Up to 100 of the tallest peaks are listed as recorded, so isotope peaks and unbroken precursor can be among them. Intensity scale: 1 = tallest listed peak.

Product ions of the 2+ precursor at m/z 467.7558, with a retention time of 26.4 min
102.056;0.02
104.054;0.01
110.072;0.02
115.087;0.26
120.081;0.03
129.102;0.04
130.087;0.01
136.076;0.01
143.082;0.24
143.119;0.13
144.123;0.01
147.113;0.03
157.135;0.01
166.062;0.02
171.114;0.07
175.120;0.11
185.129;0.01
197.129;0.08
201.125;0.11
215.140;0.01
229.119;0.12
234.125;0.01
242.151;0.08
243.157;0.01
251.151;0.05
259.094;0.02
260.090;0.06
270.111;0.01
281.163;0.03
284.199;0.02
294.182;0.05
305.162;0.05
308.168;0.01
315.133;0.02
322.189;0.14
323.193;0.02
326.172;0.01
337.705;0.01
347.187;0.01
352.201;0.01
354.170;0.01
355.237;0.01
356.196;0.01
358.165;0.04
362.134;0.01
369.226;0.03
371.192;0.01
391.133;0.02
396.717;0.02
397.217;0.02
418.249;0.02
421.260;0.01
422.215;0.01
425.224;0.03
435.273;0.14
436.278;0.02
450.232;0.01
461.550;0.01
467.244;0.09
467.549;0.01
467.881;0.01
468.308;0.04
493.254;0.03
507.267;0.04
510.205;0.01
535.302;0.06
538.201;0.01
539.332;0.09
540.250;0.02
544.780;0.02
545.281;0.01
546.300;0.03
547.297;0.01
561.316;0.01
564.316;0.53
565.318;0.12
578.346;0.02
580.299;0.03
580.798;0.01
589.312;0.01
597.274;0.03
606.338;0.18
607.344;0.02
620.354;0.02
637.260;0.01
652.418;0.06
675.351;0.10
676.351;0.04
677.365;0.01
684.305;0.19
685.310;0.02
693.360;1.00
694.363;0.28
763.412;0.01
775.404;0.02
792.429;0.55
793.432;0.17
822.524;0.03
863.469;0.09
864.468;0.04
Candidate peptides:
- AAVEEIFR 99%
Mods: none
Chemical formula: C42H67N11O13
Calculated monoisotopic mass: 933.4920 Da
Intensity explained: 68%
Bond coverage: 7 of 7
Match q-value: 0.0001
Protein: Glycolate oxidase (SAMN02745219_02946, A0A1M6KQQ4)
Position in protein: 397-404
Observed mass: 933.497 Da
Residues whose order the peaks leave open: none
Marked peaks: imm E 102.056 | a2 115.087 | imm F 120.081 | b2 143.082 | y1 175.120 | VE-CO internal 201.125 | VE internal 229.119 | b3 242.151 | EE internal 259.094 | y2-NH3 305.162 | y2 322.189 | y2 isotope 323.193 | y5++ 347.187 | VEE internal 358.165 | b4 371.192 | y6++ 396.717 | y6++ isotope 397.217 | y3-NH3 418.249 | y3 435.273 | y3 isotope 436.278 | y4-H2O 546.300 | y4 564.316 | y4 isotope 565.318 | y5-H2O 675.351 | y5-H2O isotope 676.351 | y5 693.360 | y5 isotope 694.363 | y6-NH3 775.404 | y6 792.429 | y6 isotope 793.432 | y7 863.469 | y7 isotope 864.468
Further peaks fit a co-eluting peptide: IGIIAVPPR, charge 2, m/z 468.31; its peaks: b2 171.114 | b3 284.199 | y3 369.226 | y5 539.332 | y6 652.418 | y8 822.524

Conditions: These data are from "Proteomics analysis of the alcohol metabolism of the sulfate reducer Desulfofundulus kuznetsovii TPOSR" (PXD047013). Taxonomy: Desulfofundulus sp. TPOSR. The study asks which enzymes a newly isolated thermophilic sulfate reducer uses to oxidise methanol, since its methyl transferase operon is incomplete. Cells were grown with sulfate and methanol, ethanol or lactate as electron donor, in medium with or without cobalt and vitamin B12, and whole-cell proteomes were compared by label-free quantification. The sample: strain: TPOSR (DSM 110707); genome: GCF_011393055.1; material: cells; treatment: lactate (20 mM) as electron donor; time: mid-exponential phase. Enzyme: trypsin. MS2 spectra: HCD, acquired on Orbitrap Exploris 480.